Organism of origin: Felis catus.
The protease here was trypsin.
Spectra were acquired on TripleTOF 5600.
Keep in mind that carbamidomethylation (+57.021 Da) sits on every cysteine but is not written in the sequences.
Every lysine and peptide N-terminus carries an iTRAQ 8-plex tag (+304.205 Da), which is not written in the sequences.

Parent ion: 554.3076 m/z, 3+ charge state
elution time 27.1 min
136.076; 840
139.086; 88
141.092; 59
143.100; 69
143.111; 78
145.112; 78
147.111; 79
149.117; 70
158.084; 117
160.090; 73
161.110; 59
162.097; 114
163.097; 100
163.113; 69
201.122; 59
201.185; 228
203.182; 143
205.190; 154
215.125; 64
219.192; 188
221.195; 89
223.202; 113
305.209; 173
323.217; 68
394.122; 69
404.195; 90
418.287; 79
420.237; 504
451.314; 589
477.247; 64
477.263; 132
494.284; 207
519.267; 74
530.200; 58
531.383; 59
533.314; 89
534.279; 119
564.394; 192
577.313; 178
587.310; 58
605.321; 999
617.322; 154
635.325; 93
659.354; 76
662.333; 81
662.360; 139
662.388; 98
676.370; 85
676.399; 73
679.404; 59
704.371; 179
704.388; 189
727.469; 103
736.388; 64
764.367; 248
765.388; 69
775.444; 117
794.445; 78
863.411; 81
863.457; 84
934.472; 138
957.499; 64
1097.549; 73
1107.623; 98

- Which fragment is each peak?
  Imm-Y	136.076
tag ion	305.209
b1	420.237
y1	451.314
b2	534.279
y2	564.394
b3-H2O	617.322
b3	635.325
y3	727.469
b4	764.367
b6	934.472
b7	1097.549

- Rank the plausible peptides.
  1. DNTEVAYLK	highly likely

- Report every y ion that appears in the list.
  y1, y2 and y3.

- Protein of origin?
  Insulin degrading enzyme (IDE, A0ABI7XGX2), residues 1121 to 1129.

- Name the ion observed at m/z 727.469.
  The ion y3 gives the peak at m/z 727.469; it corresponds to the last 3 residues (YLK), charge 1+.

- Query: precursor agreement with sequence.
  The theoretical value, m/z 554.3170, yields a relative error of -17.0 ppm.